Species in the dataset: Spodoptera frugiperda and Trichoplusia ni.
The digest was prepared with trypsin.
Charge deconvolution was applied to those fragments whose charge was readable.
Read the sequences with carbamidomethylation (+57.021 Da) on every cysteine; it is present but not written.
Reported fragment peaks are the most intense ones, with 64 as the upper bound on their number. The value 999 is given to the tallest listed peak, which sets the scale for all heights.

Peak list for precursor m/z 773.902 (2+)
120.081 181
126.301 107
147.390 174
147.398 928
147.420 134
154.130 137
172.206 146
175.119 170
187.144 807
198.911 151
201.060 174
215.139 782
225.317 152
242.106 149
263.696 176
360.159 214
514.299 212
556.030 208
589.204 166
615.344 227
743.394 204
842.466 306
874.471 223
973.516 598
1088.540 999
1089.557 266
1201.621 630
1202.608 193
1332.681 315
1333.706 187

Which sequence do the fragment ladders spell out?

Neutral mass 1545.789 Da (precursor m/z 773.902, 2+).

y series, C-terminal residue first, counted from water plus a proton (19.018):
y1 175.119: +156.101 = R
y? 514.299: +339.180 = a gap that this step does not resolve
y? 615.344: +101.045 = T
y? 743.394: +128.050 = Q
y? 842.466: +99.072 = V
y? 973.516: +131.050 = M
y? 1088.540: +115.024 = D
y? 1201.621: +113.081 = L/I
y? 1332.681: +131.060 = M
MH+ - last y ion: 214.12 = a gap that could be L/I + T

Putting the steps together: (214.12 Da)MLDMVQT(339.180 Da)R. This is not a full sequence. Mass does not tell L from I, so L stands for either.

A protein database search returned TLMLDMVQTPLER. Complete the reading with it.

Gap 214.12 -> TL (214.132)
Gap 339.180 -> PLE (339.179)
Its calculated mass is 1545.789 Da, and the precursor gives 1545.789.

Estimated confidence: high
Ions assigned: y1 = 175.12; a2 = 187.14; b2 = 215.14; int MLD = 360.16; y4 = 514.30; y5 = 615.34; y6 = 743.39; y7 = 842.47; y8 = 973.52; y9 = 1088.54; y10 = 1201.62; y11 = 1332.68